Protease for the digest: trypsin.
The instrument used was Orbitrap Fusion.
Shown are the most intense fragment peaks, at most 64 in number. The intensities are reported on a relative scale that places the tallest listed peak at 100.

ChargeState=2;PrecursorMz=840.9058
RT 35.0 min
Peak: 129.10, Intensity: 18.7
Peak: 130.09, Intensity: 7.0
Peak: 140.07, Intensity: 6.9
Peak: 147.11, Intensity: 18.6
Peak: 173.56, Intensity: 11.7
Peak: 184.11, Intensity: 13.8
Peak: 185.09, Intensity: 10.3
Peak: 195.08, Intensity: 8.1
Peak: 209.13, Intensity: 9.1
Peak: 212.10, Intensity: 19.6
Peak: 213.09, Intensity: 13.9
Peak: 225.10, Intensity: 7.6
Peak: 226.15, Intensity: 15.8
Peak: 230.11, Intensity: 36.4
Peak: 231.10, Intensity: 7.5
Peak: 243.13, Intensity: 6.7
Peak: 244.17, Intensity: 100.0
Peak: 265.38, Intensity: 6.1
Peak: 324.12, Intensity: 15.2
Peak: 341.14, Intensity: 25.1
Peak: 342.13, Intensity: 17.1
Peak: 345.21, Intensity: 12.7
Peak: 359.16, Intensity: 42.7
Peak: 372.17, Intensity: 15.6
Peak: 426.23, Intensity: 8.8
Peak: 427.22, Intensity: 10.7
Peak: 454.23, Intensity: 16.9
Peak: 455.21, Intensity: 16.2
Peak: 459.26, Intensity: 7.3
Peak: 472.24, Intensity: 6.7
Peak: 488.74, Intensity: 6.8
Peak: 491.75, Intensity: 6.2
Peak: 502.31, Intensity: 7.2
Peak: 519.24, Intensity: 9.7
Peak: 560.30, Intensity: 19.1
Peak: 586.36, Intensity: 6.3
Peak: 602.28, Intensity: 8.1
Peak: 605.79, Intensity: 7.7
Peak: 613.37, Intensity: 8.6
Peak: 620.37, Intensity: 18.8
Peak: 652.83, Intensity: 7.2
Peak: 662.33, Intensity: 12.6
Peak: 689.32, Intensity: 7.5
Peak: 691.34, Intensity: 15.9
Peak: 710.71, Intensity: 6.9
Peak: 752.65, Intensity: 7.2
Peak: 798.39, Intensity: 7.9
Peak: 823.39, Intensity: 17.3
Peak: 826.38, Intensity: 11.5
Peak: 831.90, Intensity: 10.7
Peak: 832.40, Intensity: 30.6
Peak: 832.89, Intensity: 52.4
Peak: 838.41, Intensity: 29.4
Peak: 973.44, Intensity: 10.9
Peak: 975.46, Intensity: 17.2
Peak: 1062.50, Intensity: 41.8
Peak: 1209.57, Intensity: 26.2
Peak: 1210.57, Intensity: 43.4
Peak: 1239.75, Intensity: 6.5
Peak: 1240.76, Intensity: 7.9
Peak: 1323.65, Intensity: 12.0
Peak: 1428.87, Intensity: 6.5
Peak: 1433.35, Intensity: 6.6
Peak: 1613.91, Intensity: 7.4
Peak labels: 129.10 (y(1)-18) | 130.09 (y(1)-17) | 147.11 (y(1)) | 212.10 (b(2)-18) | 213.09 (b(2)-17) | 225.10 (int. SH) | 226.15 (y(2)-18) | 230.11 (b(2)) | 231.10 (int. TE) | 243.13 (int. EI) | 244.17 (y(2)) | 341.14 (b(3)-18) | 342.13 (b(3)-17) | 345.21 (y(3)) | 359.16 (b(3)) | 372.17 (int. FSH) | 454.23 (b(4)-18) | 455.21 (b(4)-17) | 459.26 (y(4)) | 472.24 (b(4)) | 519.24 (int. FSHF) | 560.30 (y(5)) | 602.28 (b(5)-17) | 652.83 (y(11)-18^2+) | 689.32 (b(6)-17) | 691.34 (y(6)) | 831.90 (prec-18^2+) | 832.40 (prec-17^2+) | 832.89 (prec-17^2+ iso1) | 838.41 (y(7)) | 973.44 (b(8)-17) | 975.46 (y(8)) | 1062.50 (y(9)) | 1209.57 (y(10))
Suggested sequence: QTEIFSHFMTNTPK - 99%
Formula: C75H113N19O23S; Mass error: -0.4 ppm; Bonds covered: 12 of 13; Order not fixed by the main ion series: Q1-T2